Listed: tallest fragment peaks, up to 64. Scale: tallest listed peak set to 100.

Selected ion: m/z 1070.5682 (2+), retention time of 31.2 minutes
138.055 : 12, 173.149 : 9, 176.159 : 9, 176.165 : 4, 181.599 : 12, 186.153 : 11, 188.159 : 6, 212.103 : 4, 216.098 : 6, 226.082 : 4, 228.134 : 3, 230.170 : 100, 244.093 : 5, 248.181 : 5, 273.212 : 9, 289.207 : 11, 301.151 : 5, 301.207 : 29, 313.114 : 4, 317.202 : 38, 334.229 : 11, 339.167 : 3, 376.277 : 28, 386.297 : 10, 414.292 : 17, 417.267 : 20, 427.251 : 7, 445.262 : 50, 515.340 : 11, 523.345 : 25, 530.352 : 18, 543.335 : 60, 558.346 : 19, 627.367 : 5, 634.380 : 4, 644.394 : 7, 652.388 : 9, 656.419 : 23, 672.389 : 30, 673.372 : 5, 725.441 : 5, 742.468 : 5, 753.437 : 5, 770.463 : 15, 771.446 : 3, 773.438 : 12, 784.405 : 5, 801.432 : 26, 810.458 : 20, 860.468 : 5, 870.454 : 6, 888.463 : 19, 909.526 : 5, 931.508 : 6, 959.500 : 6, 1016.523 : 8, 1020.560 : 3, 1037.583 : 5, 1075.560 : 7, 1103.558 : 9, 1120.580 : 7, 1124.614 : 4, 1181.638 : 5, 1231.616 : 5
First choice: (+229.16)-SQLNESAGSQVGTEFK(+229.16) 0.99
Calculated mass: 2139.1214 Da
Error: +0.2 ppm
Bond coverage: 15 of 15
From protein: E3 SUMO-protein ligase RanBP2 (Ranbp2, A0A8I5YC36)
Taxon: Rattus norvegicus
Neutral mass: 2139.122 Da
Order taken from the database: none
Assignments:
m/z 216.098: int SQ
m/z 226.082: int NE-H2O
m/z 228.134: int LN
m/z 230.170: tag ion
m/z 244.093: int NE
m/z 289.207: a_1
m/z 317.202: b_1
m/z 376.277: y_1
m/z 417.267: a_2
m/z 427.251: b_2-H2O
m/z 445.262: b_2
m/z 523.345: y_2
m/z 530.352: a_3
m/z 558.346: b_3
m/z 634.380: y_3-H2O
m/z 644.394: a_4
m/z 652.388: y_3
m/z 672.389: b_4
m/z 753.437: y_4
m/z 773.438: a_5
m/z 784.405: b_5-NH3
m/z 801.432: b_5
m/z 810.458: y_5
m/z 860.468: a_6
m/z 870.454: b_6-H2O
m/z 888.463: b_6
m/z 909.526: y_6
m/z 931.508: a_7
m/z 959.500: b_7
m/z 1016.523: b_8
m/z 1020.560: y_7-NH3
m/z 1037.583: y_7
m/z 1075.560: a_9
m/z 1103.558: b_9
m/z 1124.614: y_8
m/z 1181.638: y_9
m/z 1231.616: b_10

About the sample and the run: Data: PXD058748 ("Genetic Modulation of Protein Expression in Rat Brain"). Source organism: Rattus norvegicus. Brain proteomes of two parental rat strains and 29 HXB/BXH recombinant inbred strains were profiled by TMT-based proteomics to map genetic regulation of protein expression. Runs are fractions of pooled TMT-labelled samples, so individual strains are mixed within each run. Sample conditions: material: whole brain. Digestion was done with trypsin. Tandem mass spectra were obtained on Orbitrap Fusion by means of HCD fragmentation.